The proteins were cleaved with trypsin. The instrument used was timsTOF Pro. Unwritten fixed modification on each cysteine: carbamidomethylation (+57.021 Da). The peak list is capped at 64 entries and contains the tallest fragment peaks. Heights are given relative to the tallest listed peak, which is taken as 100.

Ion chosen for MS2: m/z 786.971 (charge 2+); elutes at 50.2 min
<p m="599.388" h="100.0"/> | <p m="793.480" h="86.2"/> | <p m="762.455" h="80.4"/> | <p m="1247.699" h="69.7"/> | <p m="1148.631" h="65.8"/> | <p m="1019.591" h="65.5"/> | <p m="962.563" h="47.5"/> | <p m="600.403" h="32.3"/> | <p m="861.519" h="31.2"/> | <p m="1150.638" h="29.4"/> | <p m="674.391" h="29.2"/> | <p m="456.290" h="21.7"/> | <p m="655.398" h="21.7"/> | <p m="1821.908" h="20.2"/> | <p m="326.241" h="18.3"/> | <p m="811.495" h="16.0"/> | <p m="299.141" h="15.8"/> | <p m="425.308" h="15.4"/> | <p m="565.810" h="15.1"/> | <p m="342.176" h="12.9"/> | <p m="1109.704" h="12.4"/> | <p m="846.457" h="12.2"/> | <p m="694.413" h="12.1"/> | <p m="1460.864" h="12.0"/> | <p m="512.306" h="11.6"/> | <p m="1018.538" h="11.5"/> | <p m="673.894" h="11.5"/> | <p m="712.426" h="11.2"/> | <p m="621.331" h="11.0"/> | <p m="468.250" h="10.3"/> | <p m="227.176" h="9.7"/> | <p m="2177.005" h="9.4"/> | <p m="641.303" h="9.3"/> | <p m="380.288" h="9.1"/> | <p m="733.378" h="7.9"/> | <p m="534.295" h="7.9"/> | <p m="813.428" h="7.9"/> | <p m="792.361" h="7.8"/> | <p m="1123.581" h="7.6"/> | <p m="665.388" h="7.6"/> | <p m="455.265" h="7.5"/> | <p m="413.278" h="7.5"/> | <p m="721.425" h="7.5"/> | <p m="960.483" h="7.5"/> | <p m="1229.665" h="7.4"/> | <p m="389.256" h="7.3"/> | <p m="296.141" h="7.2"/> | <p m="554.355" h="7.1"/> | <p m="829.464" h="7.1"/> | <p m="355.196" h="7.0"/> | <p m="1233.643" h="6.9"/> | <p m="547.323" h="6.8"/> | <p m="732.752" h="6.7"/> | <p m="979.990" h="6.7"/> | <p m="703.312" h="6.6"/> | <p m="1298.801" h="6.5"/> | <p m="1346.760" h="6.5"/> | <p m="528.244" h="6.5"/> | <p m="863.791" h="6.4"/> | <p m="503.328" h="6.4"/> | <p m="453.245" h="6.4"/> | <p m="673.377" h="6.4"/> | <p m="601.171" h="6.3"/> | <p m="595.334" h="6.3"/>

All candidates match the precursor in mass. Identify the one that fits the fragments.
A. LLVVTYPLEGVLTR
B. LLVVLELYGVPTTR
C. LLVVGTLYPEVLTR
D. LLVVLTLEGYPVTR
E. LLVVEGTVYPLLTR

Which one? E, LLVVEGTVYPLLTR.

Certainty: 0.99
Annotated peaks:
  227.176 b2
  326.241 b3
  389.256 y3
  425.308 b4
  554.355 b5
  565.810 y10-18^2
  599.388 y5
  673.894 y12^2
  694.413 b7-18
  712.426 b7
  721.425 y13-18^2
  762.455 y6
  793.480 b8-18
  811.495 b8
  861.519 y7
  962.563 y8
  1019.591 y9
  1148.631 y10
  1247.699 y11
  1346.760 y12